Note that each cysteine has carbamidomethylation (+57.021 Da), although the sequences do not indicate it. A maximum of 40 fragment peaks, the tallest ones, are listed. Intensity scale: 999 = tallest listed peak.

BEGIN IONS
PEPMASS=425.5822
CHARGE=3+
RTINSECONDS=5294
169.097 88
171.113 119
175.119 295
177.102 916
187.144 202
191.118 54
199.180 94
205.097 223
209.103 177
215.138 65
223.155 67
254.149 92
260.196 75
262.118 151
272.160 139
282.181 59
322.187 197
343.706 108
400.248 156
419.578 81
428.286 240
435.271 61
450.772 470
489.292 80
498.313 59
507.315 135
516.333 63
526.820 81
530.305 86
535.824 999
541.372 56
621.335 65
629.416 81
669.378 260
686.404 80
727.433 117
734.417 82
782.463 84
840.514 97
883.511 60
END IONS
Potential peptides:
1) GFGLTLGNALRR	high, 99%
Elemental formula: C56H95N19O15
Mass error: -0.6 ppm
Matched intensity: 72%
Backbone bonds with an ion: 6 of 11
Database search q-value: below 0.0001
What each peak is: internal-GL (171.11) | y1+ (175.12) | a2+ (177.10) | internal-LT-CO (187.14) | b2+ (205.10) | internal-LT (215.14) | internal-GLT-H2O (254.15) | b3+ (262.12) | internal-GLT (272.16) | y6++ (343.71) | y7++ (400.25) | p-H2O+++ (419.58) | y8++ (450.77) | y4-NH3+ (498.31) | y9++ (507.32) | y10-H2O++ (526.82) | y10++ (535.82) | y6-NH3+ (669.38) | y6+ (686.40) | y7-NH3+ (782.46) | y8-NH3+ (883.51)
Probable second peptide in the scan: ILAHIADIPALK, 3+, precursor 425.60. Ions: y2+ (260.20) | y4+ (428.29) | b4+ (435.27) | y5+ (541.37) | y7+ (727.43) | b7+ (734.42) | y8+ (840.51)

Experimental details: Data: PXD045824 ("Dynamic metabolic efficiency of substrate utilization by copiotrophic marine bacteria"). The study's record names Alteromonas macleodii and Ruegeria pomeroyi DSS-3. The sample: strain: DSS-3; material: cells; medium: glucose + acetate. Digested with trypsin. The data come from Orbitrap Fusion.